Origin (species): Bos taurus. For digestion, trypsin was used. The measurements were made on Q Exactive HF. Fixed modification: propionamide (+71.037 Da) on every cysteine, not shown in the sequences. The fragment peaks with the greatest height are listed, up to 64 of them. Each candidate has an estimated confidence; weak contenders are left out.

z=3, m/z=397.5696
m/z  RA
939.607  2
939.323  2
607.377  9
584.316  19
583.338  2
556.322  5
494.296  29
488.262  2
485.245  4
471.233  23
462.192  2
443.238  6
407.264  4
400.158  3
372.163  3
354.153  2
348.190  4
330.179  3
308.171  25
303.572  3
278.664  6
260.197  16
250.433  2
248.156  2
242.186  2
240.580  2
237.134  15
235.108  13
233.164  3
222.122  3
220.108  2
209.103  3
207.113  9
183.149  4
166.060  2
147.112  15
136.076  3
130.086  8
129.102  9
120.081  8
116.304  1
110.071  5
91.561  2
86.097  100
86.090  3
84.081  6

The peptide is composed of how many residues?
The peptide has 10 residues.

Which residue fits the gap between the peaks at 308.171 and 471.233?
Observed 163.062, residue mass 163.063, matched to tyrosine (Y).

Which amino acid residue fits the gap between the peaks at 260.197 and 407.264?
The separation is 147.067, consistent with phenylalanine (F) at residue mass 147.068.

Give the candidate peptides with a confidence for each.
VHAYIISFLK, 0.99

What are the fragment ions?
y1 at 147.112 | y2 at 260.197 | y3 at 407.264 | y4 at 494.296 | y5 at 607.377 | b2 at 237.134 | b3 at 308.171 | b4 at 471.233 | b5 at 584.316 | y1-H2O at 129.102 | y1-NH3 at 130.086 | y2-H2O at 242.186 | a4 at 443.238 | a5 at 556.322 | int. AY-CO at 207.113 | int. HA at 209.103 | int. AY at 235.108 | int. AYI at 348.190 | int. HAY at 372.163 | int. HAYI at 485.245 | immonium K-NH3 at 84.081 | immonium L/I at 86.097 | immonium H at 110.071 | immonium F at 120.081 | immonium Y at 136.076

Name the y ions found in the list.
y1, y2, y3, y4 and y5.

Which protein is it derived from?
EH domain containing 4 (EHD4, E1BJV0), residues 308 to 317.